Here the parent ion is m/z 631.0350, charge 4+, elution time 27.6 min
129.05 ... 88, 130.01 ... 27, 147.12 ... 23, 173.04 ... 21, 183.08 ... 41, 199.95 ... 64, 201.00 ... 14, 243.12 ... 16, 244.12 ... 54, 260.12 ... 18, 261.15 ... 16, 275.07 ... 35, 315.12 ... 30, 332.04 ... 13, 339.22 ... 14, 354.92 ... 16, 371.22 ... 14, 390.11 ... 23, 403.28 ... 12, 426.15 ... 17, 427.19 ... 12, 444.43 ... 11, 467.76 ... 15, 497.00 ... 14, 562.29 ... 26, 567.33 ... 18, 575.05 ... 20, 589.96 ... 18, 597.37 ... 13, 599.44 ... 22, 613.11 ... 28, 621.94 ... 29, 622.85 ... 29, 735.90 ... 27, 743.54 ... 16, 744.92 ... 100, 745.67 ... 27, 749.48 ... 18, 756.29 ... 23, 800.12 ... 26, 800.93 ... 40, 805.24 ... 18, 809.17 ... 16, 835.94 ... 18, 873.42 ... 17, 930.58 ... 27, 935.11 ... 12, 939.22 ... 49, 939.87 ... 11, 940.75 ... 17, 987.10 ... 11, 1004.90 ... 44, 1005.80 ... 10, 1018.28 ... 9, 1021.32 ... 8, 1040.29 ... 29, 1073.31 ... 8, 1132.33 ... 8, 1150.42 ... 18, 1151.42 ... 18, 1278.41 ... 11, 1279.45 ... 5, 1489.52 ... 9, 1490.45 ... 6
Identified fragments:
y1-H2O 129.05
y1 147.12
b2-NH3 183.08
b2 199.95
y2 275.07
b3 315.12
y6++ 339.22
y3 390.11
y8++ 403.28
b5-NH3 426.15
y9++ 467.76
y14+++ or b6-NH3 497.00
y5 562.29
y14++ 744.92
b8-H2O 756.29
y8 805.24
y15++ 809.17
y17++ 939.22
y18++ 1004.90
y19++ 1040.29
y11-H2O 1132.33
y11 1150.42
y12 1278.41
y12 iso1 1279.45
Best match: AQDGAAMEMQPLKSEEGADGDDKK (0.99)
Elemental formula: C101H165N29O42S2; Mass error: +0.0 ppm; Backbone bonds with an ion: 16 of 23; Measured neutral mass: 2520.111 Da; Order taken from the database: A1-Q2, G4-A5, E8-M9, P11-L12, S14-E15, G17-A18, G20-D21

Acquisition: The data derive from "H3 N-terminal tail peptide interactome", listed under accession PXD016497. The origin of the sample is Xenopus laevis. Sample conditions: material: egg extract; extract: biotinylated H3.3 N-terminal tail peptide pull-down, streptavidin beads. Protein digestion was performed with trypsin. Data were collected with HCD fragmentation on Orbitrap Fusion. Low-resolution MS/MS; allow 0.5 m/z on fragment masses.